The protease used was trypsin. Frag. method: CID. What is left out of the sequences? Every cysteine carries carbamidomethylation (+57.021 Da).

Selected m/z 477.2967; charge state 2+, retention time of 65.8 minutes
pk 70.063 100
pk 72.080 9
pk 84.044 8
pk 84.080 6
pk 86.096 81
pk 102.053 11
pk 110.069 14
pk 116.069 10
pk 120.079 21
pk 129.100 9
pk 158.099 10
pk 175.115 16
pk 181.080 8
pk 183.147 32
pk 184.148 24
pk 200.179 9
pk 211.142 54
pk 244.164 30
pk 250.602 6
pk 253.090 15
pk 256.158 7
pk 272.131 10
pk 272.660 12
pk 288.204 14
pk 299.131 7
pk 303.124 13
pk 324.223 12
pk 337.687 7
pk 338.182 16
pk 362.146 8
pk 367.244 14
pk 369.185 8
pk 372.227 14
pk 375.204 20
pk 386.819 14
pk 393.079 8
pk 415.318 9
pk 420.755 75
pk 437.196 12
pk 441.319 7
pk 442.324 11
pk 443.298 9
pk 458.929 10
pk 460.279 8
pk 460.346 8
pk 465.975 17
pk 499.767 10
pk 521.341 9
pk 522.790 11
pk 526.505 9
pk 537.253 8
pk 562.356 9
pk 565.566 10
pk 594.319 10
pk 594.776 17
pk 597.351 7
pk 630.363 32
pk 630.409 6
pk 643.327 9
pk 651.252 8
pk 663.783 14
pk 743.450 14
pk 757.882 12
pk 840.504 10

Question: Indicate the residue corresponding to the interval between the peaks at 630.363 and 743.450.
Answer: Observed difference: 113.087. Matching residue: leucine or isoleucine (L/I). Residue mass: 113.084.

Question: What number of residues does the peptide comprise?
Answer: The peptide is 9 residues long.

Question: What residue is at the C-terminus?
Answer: K, lysine.

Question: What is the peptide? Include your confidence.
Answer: LPIGVVMPK (secure)

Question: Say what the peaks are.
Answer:
| m/z | ion |
|---|---|
| 70.063 | Imm-P |
| 86.096 | Imm-L/I |
| 420.755 | y8^2+ |
| 211.142 | b2 |
| 630.363 | y6 |
| 183.147 | a2 |
| 244.164 | y2 |
| 375.204 | y3 |
| 372.227 | y7^2+ |
| 743.450 | y7 |
| 324.223 | b3 |
| 840.504 | y8 |
| 72.080 | Imm-V |
| 84.080 | Imm-K-NH3 |

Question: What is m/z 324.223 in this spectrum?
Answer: The peak at m/z 324.223 belongs to b3, i.e. the first 3 residues (LPI), charge 1+.

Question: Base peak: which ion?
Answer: At m/z 70.063: Imm-P, corresponding to the immonium ion of proline.

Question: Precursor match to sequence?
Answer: Theoretical m/z 477.2963; mass error +0.9 ppm.